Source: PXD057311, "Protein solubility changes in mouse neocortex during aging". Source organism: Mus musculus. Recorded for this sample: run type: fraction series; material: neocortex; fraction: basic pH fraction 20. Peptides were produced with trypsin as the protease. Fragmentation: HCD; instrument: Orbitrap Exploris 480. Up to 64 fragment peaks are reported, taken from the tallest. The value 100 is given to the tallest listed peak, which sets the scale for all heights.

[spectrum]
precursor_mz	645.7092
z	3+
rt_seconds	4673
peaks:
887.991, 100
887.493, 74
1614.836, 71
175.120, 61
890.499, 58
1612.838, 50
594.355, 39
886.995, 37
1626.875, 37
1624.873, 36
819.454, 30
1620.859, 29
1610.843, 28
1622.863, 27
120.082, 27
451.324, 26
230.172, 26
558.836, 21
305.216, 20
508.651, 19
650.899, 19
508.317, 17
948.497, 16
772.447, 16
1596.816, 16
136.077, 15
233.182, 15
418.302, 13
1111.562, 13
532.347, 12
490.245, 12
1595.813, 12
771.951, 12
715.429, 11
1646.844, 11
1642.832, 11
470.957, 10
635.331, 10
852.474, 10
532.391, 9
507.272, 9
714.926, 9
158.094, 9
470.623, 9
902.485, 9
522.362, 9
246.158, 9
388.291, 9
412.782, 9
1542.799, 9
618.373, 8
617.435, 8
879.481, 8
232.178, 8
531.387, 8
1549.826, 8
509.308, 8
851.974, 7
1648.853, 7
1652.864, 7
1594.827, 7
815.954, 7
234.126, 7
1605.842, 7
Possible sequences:
  (+304.21)-SK(+304.21)YEALQNFAR	99%
Formula: C75[13C]14H141N19[15N]4O24
Calculated mass: 1934.0871 Da
Mass error: +9.6 ppm
Matched intensity: 29%
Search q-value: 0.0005
Observed mass: 1934.106 Da
Ions assigned:
immonium F 120.082
immonium Y 136.077
y1-NH3 158.094
y1 175.120
y2 246.158
cleaved tag 305.216
b2++ 412.782
y4-NH3 490.245
y4 507.272
b4++ 558.836
b5++ 594.355
y5 635.331
b6++ 650.899
b7++ 714.926
b7++ M+1 715.429
b8++ 771.951
b8++ M+1 772.447
y7 819.454
y8 948.497
y9 1111.562